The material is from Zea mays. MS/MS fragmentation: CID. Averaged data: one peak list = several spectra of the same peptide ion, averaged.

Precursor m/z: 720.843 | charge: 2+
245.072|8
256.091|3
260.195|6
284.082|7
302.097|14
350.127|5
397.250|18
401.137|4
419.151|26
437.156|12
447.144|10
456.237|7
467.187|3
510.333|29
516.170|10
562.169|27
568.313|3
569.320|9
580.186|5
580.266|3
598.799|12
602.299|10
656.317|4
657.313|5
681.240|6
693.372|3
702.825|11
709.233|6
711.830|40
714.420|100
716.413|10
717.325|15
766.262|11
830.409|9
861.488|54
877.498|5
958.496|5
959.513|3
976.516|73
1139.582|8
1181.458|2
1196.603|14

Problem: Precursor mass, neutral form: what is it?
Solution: 1439.671 Da; that is (m/z − 1.00728) times 2.

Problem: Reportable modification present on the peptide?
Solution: Yes. Modification(s): deamidation on N2.

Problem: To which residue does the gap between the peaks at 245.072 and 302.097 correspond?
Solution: Delta = 57.025; match: glycine (G) (residue mass 57.021).

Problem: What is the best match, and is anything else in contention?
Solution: EN(+0.98)GYDFGFLHIK, near certain

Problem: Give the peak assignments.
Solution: b2 at 245.072, y2 at 260.195, b3-H2O at 284.082, b3 at 302.097, y3 at 397.250, b4-H2O at 447.144, internal-DFGF at 467.187, y4 at 510.333, b5-H2O at 562.169, b5 at 580.186, y10(2+) at 598.799, y11(2+) at 656.317, b6-H2O at 709.233, precursor-H2O(2+) at 711.830, y6 at 714.420, b7-H2O at 766.262, y7 at 861.488, y8-H2O at 958.496, y8-NH3 at 959.513, y8 at 976.516, y9 at 1139.582, b10 at 1181.458, y10 at 1196.603

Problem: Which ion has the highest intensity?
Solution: The peak at m/z 714.420 comes from y6, that is, the last 6 residues (GFLHIK), charge 1+.

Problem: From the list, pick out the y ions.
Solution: y2, y3, y4, y6, y7, y8, y9, y10 and y11.

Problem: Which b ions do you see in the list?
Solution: b2, b3, b5 and b10.

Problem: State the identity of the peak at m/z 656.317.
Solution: Identity of m/z 656.317: y11(2+) - the last 11 residues (NGYDFGFLHIK), charge 2+.